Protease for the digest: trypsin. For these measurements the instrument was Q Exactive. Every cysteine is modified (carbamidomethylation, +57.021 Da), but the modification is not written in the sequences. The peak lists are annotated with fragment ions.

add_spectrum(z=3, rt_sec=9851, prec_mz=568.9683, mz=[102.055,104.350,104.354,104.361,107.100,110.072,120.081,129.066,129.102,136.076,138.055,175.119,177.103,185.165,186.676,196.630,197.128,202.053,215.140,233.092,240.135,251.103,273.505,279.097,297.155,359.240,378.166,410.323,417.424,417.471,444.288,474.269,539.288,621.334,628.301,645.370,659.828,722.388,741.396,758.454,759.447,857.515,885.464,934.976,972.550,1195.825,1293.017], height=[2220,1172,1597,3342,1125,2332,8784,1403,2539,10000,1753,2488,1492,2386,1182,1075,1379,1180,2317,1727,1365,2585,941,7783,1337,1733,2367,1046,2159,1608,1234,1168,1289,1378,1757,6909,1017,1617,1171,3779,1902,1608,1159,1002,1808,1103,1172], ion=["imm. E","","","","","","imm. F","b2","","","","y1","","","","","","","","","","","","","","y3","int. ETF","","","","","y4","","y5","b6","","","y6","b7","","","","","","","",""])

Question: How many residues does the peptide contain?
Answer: 15 amino acid residues.

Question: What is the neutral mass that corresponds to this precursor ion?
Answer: That works out to 1703.883 Da: (m/z − 1.00728) × 3.

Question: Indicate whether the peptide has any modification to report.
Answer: No modification to report.

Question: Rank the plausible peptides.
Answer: AGQKQDILETFDLAR - confident

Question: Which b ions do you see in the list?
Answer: b2, b6 and b7.

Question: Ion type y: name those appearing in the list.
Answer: y1, y3, y4, y5 and y6.

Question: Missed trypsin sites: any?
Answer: missed=1; after K4.

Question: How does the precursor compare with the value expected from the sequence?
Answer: Calculated m/z 568.9687 implies an error of -0.7 ppm.